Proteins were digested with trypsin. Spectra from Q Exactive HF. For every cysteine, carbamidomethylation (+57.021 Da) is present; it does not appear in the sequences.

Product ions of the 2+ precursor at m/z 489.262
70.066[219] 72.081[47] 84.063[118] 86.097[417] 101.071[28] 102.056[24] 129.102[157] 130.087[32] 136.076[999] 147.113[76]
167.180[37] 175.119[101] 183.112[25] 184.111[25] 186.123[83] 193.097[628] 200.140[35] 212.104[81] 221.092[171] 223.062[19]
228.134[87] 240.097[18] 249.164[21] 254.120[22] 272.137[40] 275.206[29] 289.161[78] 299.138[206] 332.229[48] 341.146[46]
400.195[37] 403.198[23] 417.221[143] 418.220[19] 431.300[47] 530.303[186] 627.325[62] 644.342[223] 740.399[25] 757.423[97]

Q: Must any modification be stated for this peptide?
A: No, none to report.

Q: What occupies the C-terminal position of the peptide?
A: Arginine (R).

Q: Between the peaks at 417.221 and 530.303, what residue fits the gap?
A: The peaks are 113.082 apart, matching leucine or isoleucine (L/I) with residue mass 113.084.

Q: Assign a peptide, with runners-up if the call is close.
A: {"GYLNLQNR": "99%"}

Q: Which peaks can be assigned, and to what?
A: 175.119 [y1 +R] | 289.161 [y2 +N] | 417.221 [y3 +Q] | 530.303 [y4 +L] | 644.342 [y5 +N] | 757.423 [y6 +L] | 221.092 [b2 +GY] | 272.137 [y2-NH3] | 400.195 [y3-NH3] | 627.325 [y5-NH3] | 740.399 [y6-NH3] | 193.097 [a2] | 200.140 [internal LN-CO] | 228.134 [internal LN] | 86.097 [immonium L/I] | 101.071 [immonium Q] | 136.076 [immonium Y]

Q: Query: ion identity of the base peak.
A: You are looking at immonium Y at m/z 136.076, which corresponds to the immonium ion of tyrosine.

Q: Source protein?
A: Xaa-Pro dipeptidyl-peptidase (pepX, Q04L26, Streptococcus pneumoniae), residues 682 to 689.

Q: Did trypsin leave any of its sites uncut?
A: No.